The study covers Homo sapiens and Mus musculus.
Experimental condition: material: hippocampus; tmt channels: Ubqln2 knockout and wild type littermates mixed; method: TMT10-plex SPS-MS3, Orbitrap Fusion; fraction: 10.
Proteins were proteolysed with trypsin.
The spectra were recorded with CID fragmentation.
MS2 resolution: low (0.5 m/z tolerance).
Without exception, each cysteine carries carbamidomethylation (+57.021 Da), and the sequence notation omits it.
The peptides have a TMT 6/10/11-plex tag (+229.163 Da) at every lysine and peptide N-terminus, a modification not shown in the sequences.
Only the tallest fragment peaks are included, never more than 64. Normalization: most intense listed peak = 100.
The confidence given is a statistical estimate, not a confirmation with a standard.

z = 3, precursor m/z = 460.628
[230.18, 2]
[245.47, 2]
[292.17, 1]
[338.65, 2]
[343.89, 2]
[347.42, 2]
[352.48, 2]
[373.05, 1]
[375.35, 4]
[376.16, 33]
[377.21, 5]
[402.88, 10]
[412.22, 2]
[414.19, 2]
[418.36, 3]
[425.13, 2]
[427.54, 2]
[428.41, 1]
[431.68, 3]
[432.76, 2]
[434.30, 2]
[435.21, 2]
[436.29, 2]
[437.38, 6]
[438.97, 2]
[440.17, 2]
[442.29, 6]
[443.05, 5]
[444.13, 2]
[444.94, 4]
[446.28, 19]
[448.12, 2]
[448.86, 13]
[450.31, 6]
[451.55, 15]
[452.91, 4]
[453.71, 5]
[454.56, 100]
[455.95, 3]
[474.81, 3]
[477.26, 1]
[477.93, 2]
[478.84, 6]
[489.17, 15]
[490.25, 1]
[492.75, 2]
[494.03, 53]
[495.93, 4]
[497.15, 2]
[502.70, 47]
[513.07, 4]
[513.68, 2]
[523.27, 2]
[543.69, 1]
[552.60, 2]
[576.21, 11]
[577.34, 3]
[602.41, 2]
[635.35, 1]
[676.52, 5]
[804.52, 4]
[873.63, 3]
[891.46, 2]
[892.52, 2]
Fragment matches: y(1) 376.16 | y(1) M+1 377.21 | b(5)(2+) 402.88 | b(6)(2+) 446.28 | parent-H2O(3+) 454.56 | y(2) 489.17 | y(2) M+1 490.25 | b(7)-H2O(2+) 494.03 | b(7)(2+) 502.70 | y(3) 576.21 | y(3) M+1 577.34 | b(5) 804.52 | b(6) 891.46
Proposed peptide: IGIYQSLK [highly likely]
PTMs: only the fixed ones; Formula: C59[13C]8H112N12[15N]2O16; Theoretical neutral mass: 1378.8590 Da; Intensity explained: 66%; Backbone bonds with an ion: 3 of 7